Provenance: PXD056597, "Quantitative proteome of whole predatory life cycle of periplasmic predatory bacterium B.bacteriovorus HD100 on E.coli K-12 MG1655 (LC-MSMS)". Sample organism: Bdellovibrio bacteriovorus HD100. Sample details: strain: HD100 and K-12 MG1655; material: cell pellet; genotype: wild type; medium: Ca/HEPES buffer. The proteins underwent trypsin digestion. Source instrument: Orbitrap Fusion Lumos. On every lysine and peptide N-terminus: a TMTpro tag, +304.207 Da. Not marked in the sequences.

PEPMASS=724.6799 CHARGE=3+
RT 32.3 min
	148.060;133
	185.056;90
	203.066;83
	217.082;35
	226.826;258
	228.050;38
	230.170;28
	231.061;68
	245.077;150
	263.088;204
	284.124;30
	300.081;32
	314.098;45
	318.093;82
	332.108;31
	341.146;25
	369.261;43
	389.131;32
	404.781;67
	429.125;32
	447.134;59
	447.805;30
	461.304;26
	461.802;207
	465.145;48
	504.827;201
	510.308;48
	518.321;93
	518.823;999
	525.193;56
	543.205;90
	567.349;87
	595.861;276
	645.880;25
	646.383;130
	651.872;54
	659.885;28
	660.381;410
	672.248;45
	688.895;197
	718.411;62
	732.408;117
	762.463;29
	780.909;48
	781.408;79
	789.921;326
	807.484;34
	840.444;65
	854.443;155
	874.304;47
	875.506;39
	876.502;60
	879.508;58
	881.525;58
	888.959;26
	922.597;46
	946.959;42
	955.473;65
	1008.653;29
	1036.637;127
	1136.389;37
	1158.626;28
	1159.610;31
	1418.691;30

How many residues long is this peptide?
The peptide has 15 residues.

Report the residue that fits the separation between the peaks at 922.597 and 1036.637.
A residue mass of 114.043, that of asparagine (N), matches the observed gap of 114.040.

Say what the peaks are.
148.060 is y1 | 185.056 is internal SD-H2O | 203.066 is internal SD | 217.082 is internal ES | 231.061 is internal DD | 245.077 is y2-H2O | 263.088 is y2 | 284.124 is internal PGE | 300.081 is internal SDD-H2O | 314.098 is internal SDE-H2O | 318.093 is internal SDD | 332.108 is internal SDE | 341.146 is internal PGEG | 369.261 is b1 2+ | 389.131 is internal EGSD | 404.781 is b2 2+ | 447.134 is y4-H2O | 461.802 is b3 2+ | 465.145 is y4 | 510.308 is b4-NH3 2+ | 518.823 is b4 2+ | 543.205 is internal PGEGSD | 567.349 is b5 2+ | 595.861 is b6 2+ | 651.872 is b7-NH3 2+ | 660.381 is b7 2+ | 688.895 is b8 2+ | 732.408 is b9 2+ | 780.909 is b10-H2O 2+ | 781.408 is b10-NH3 2+ | 789.921 is b10 2+ | 854.443 is b11 2+ | 888.959 is b12-H2O 2+ | 922.597 is b3 | 946.959 is b13-NH3 2+ | 955.473 is b13 2+ | 1036.637 is b4 | 1136.389 is y11

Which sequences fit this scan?
KANNPGEGSDESDDE - confident

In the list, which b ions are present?
b1, b2, b3, b4, b5, b6, b7, b8, b9, b10, b11 and b13.

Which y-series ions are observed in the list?
y1, y2, y4 and y11.